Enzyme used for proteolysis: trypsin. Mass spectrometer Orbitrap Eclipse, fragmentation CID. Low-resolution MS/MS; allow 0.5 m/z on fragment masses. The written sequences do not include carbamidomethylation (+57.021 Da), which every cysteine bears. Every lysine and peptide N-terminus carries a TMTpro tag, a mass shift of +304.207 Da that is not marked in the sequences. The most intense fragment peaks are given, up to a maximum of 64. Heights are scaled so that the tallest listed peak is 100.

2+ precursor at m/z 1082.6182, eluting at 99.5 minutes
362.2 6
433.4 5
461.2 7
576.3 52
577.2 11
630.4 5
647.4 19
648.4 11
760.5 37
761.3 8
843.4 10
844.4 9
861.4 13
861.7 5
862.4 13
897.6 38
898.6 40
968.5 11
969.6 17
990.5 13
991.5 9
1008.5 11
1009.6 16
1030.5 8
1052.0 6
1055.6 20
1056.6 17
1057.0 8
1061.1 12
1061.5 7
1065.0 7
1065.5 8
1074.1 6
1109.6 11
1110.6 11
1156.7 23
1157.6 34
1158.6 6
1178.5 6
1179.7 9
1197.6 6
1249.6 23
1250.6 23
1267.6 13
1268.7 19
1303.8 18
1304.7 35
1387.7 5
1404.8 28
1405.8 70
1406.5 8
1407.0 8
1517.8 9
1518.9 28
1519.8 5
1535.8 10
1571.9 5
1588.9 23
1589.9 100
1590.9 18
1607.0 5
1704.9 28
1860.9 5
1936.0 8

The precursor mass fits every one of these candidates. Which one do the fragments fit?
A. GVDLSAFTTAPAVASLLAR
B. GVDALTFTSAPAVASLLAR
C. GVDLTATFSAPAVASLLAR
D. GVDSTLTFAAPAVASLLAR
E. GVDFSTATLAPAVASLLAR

B, peptide GVDALTFTSAPAVASLLAR.

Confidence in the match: 0.99
Peak assignments: b1 = 362.2, a2 = 433.4, b2 = 461.2, b3 = 576.3, b3 13C = 577.2, y6 = 630.4, b4 = 647.4, b5 = 760.5, b6-H2O or y17-H2O^2 = 843.4, b6 = 861.4, y9 = 897.6, y10 = 968.5, b7-H2O = 990.5, b7-H2O 13C = 991.5, b7 = 1008.5, y11 = 1055.6, b8 = 1109.6, y12 = 1156.7, b9-H2O = 1178.5, b10-H2O = 1249.6, b10 = 1267.6, y13 = 1303.8, y14-NH3 = 1387.7, y14 = 1404.8, y15 = 1517.8, y16-NH3 = 1571.9, y16 = 1588.9